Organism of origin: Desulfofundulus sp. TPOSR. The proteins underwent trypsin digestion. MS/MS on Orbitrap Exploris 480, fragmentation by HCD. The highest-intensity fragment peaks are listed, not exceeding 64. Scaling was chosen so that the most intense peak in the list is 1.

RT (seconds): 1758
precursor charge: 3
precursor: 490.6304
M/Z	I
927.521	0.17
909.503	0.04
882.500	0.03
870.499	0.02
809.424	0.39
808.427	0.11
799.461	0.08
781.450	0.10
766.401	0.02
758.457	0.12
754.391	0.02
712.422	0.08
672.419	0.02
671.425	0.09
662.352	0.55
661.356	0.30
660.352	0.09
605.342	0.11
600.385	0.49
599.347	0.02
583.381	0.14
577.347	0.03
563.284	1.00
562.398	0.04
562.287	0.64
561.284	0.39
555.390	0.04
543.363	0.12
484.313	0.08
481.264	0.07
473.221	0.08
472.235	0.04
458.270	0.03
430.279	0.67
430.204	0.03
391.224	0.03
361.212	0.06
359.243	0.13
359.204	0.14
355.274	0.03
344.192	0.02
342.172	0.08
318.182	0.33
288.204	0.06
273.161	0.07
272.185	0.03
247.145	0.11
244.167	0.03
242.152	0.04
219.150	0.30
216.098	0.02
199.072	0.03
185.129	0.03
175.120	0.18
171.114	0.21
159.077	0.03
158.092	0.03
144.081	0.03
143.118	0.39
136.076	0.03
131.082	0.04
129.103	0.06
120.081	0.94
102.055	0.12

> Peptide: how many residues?
Number of residues: 14.

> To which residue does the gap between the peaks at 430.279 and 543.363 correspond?
Gap 113.084: leucine or isoleucine (L/I), residue mass 113.084.

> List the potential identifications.
KILEVESAGLAALR [very high, 99%]

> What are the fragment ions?
102.055,Imm-E
158.092,y1-NH3
175.120,y1
216.098,int. SAG
242.152,int. AGL
272.185,y5^2
288.204,y2
355.274,b3
359.243,y3
391.224,b7-H2O^2
430.279,y4
484.313,b4
543.363,y5
555.390,a5
583.381,b5
600.385,y6
671.425,y7
712.422,b6
758.457,y8
781.450,b7-H2O
799.461,b7
870.499,b8
909.503,b9-H2O
927.521,b9
Probably mixed in: GLFVAMPSR (2+), giving b2 171.114, b3 318.182, y3 359.204, y5 561.284, y6 660.352